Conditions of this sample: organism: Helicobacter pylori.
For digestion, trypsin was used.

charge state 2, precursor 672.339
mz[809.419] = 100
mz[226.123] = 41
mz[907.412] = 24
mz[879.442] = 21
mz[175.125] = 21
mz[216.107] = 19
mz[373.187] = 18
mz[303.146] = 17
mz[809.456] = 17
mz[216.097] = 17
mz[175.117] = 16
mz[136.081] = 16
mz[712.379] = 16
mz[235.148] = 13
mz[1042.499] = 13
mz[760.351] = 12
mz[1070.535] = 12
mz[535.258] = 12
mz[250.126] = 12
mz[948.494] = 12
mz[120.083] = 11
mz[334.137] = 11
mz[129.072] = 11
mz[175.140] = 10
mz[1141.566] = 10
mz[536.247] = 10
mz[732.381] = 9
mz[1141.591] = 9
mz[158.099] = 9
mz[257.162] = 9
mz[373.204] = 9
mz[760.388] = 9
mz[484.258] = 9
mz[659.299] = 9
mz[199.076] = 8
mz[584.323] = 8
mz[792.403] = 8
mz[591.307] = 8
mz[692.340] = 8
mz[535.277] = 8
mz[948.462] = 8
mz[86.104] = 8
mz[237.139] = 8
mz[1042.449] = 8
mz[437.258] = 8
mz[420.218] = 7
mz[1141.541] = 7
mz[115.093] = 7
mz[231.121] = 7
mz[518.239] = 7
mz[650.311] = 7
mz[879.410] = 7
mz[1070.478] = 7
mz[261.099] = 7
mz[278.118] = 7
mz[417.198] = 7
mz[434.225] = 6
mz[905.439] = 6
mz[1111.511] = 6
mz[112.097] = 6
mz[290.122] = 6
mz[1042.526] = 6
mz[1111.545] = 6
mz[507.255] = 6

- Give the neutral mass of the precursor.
  Neutral mass = 2 × (m/z − 1.00728) = 1342.663 Da.

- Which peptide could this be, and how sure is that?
  TNYRPQFYVR
Confidence: 99%
Alternatives: n/a

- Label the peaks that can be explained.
  m/z 120.083: Imm-F
m/z 175.117: y1
m/z 199.076: b2-NH3
m/z 216.097: b2
m/z 257.162: y2-NH3
m/z 373.187: internal-PQF
m/z 420.218: y3-NH3
m/z 437.258: y3
m/z 518.239: b4-NH3
m/z 535.258: b4
m/z 536.247: internal-PQFY
m/z 584.323: y4
m/z 712.379: y5
m/z 732.381: a6
m/z 760.388: b6
m/z 792.403: y6-NH3
m/z 809.419: y6
m/z 879.442: a7
m/z 907.412: b7
m/z 948.494: y7-NH3
m/z 1042.499: a8
m/z 1070.478: b8
m/z 1111.545: y8-NH3

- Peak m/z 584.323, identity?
  Identity of m/z 584.323: y4 - the last 4 residues (FYVR), charge 1+.

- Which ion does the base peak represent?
  m/z 809.419 = y6; the last 6 residues (PQFYVR), charge 1+.

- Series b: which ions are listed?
  b2, b4, b6, b7 and b8.

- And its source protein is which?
  Elongation factor Tu (tuf, P56003, Helicobacter pylori), residues 330 to 339.